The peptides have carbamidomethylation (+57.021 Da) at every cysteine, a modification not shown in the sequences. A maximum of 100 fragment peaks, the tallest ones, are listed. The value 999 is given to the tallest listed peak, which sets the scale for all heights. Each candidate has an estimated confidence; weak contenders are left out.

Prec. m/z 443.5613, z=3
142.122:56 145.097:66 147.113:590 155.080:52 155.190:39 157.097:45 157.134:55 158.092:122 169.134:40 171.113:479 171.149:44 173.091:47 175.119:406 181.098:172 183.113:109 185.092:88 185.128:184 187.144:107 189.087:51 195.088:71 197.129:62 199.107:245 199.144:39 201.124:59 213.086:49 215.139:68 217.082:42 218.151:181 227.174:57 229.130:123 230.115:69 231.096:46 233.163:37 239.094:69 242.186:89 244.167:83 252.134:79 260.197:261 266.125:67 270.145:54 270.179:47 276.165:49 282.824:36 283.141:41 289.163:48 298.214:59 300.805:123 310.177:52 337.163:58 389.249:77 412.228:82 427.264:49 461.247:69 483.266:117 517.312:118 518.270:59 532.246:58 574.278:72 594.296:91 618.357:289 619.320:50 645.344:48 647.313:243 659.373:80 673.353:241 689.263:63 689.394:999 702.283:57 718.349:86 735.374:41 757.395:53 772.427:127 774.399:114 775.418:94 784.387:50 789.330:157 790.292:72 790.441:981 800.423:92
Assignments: 147.113: y1 +K, 218.151: y2 +A, 412.228: y4 +GH, 483.266: y5 +A, 461.247: b4, 518.270: b5 +G, 647.313: b6 +E, 718.349: b7 +A, 201.124: y2-NH3, 594.296: y6-NH3, 183.113: a2, 619.320: a6
Likeliest peptide: [Gln->pyro-Glu]-QVLHGEAQAGHAK
ID confidence: 0.99
Mods: cyclisation to pyroglutamate on the N-terminus
Chemical formula: C57H89N19O18
Calculated mass: 1327.6633 Da
Precursor mass error: -0.9 ppm
Intensity explained: 18%
Protein match: Adenylyltransferase and sulfurtransferase MOCS3 (Mocs3, A0ABK0L1R3)
Position in protein: 217-229
Measured neutral mass: 1327.662 Da

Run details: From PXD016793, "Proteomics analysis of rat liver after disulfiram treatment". The sample analysed here came from Rattus norvegicus. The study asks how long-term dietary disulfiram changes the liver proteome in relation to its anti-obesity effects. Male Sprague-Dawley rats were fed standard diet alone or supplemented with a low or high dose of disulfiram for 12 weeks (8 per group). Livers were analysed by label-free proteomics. Sample details: strain: Sprague-Dawley; material: liver; treatment: disulfiram; dose: 100 mg/kg body weight; medium: standard diet; time: 12 weeks. Proteins were subjected to digestion with trypsin. Setup: Q Exactive, HCD.